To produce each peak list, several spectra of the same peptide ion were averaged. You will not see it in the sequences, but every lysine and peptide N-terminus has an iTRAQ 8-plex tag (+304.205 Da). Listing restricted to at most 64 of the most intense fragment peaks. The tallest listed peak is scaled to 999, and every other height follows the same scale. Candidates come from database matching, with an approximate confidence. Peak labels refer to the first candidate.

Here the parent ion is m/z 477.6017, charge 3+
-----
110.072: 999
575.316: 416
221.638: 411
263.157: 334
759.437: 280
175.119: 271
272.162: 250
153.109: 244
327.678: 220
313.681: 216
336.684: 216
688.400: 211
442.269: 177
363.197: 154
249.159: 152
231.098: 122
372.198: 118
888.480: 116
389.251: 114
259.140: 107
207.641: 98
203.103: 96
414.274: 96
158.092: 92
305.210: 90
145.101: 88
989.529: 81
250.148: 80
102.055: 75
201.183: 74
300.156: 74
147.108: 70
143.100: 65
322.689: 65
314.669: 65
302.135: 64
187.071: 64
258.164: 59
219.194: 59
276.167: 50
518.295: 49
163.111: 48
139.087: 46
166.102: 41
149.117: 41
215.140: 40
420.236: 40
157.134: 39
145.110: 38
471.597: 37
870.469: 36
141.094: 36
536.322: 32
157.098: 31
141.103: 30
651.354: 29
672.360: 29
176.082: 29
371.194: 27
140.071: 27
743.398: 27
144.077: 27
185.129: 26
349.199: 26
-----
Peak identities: [(175.119, "y(1) +R"), (276.167, "y(2) +T"), (389.251, "y(3) +L"), (518.295, "y(4) +E"), (575.316, "y(5) +G"), (688.400, "y(6) +L"), (759.437, "y(7) +A"), (888.480, "y(8) +E"), (989.529, "y(9) +T"), (442.269, "b(1) +H"), (221.638, "b(1)(2+)"), (272.162, "b(2)(2+) +T"), (672.360, "b(3) +E"), (336.684, "b(3)(2+)"), (743.398, "b(4) +A"), (158.092, "y(1)-NH3"), (259.140, "y(2)-NH3"), (870.469, "y(8)-H2O"), (263.157, "b(2)-H2O(2+)"), (327.678, "b(3)-H2O(2+)"), (363.197, "b(4)-H2O(2+)"), (414.274, "a(1)"), (471.597, "parent-H2O(3+)"), (157.134, "AL-CO internal"), (185.129, "AL internal"), (187.071, "GE internal"), (203.103, "TE-CO internal"), (215.140, "LT internal"), (231.098, "TE internal"), (300.156, "LGE internal"), (302.135, "TEA internal"), (371.194, "EALG internal"), (102.055, "imm. E"), (110.072, "imm. H"), (305.210, "intact tag")]
ID: HTEALGELTR (0.99)
Modifications: only the fixed ones | Molecular formula: C54[13C]7H103N18[15N]O20 | Calculated mass: 1429.7832 Da | Share of listed intensity explained: 74% | Backbone bonds with an ion: 9 of 9 | Source protein: Phosphoenolpyruvate carboxylase (ppc, P00864) | Organism: Escherichia coli

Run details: Sample from Escherichia coli. Tandem mass spectra were obtained by HCD.